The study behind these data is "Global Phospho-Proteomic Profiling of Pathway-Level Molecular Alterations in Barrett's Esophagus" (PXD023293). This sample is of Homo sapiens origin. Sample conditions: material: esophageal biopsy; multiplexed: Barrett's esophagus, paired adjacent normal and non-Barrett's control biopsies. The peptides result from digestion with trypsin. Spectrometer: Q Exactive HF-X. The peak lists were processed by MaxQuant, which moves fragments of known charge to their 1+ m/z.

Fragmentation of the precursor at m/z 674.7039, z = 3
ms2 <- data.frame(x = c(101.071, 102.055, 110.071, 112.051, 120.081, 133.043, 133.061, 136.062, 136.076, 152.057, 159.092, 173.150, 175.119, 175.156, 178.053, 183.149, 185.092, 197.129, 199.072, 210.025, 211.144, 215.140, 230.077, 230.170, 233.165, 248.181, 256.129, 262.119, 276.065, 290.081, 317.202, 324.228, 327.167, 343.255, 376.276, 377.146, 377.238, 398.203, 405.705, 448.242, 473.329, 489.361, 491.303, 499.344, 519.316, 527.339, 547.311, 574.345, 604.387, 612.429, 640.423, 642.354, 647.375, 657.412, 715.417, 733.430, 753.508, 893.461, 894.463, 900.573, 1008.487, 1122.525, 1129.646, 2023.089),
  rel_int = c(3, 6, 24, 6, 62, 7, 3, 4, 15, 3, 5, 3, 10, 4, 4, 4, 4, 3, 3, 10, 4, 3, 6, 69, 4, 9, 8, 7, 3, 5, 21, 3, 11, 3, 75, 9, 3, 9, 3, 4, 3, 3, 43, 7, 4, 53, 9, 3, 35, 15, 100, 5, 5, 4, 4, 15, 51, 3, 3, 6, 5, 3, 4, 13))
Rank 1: (tmt)-SPLIIFNDC(cam)ELDK(tmt)
Confidence: 99%
Formula: C85[13C]8H150N18[15N]2O27S
Measured neutral mass: 2021.090 Da
Order taken from the database: P2-L3
Peak labels:
m/z 102.055: imm E
m/z 120.081: imm F
m/z 133.043: imm C(cam)
m/z 183.149: PL-CO internal
m/z 211.144: PL internal
m/z 230.077: ND internal
m/z 230.170: tag ion
m/z 262.119: FN internal
m/z 276.065: DC(cam) internal
m/z 290.081: C(cam)E internal
m/z 317.202: b1
m/z 324.228: PLI internal
m/z 376.276: y1
m/z 377.146: FND internal
m/z 491.303: y2
m/z 499.344: a3
m/z 527.339: b3
m/z 604.387: y3
m/z 612.429: a4
m/z 640.423: b4
m/z 715.417: y4-H2O
m/z 733.430: y4
m/z 753.508: b5
m/z 893.461: y5
m/z 894.463: y5 iso1
m/z 900.573: b6
m/z 1008.487: y6
m/z 1122.525: y7
m/z 1129.646: b8